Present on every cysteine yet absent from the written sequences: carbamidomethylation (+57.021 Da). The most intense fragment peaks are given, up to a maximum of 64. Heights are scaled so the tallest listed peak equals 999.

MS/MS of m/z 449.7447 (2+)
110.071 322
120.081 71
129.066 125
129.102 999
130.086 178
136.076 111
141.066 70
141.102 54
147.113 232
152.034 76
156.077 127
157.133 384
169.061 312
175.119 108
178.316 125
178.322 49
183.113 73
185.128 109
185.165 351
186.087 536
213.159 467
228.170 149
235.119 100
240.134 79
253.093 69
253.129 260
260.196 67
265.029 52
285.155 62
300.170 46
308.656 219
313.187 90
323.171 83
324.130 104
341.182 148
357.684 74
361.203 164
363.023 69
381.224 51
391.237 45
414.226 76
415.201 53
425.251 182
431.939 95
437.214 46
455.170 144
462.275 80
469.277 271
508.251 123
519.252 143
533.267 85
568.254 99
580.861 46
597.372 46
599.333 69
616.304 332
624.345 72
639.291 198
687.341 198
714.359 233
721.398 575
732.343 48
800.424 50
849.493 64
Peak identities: y1-H2O (129.102), a2 (157.133), H immonium (110.071), y6 (714.359), y1 (147.113), b6 (639.291), y1-NH3 (130.086), int. DHAM (455.170), b5 (508.251), b2 (185.128), int. DHA (324.130), y4 (462.275), y7 2+ (414.226), y6 2+ (357.684), y5 (599.333), y2 (260.196), b4 (437.214), y5 2+ (300.170), y3 (391.237)
Peptide call: ALDHAMIK (prob. 0.99)
Theoretical neutral mass: 897.4742 Da; Error: +0.7 ppm; Matched intensity: 35%; Backbone bonds with an ion: 7 of 7; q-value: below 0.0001; Order not fixed by the main ion series: none

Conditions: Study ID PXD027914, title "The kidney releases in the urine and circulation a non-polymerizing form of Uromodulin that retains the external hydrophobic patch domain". The sample: organism: Homo sapiens; method: Orbitrap Fusion Lumos, trypsin digest, EThcD. The protein sample was treated with trypsin for digestion. Dissociation method: HCD.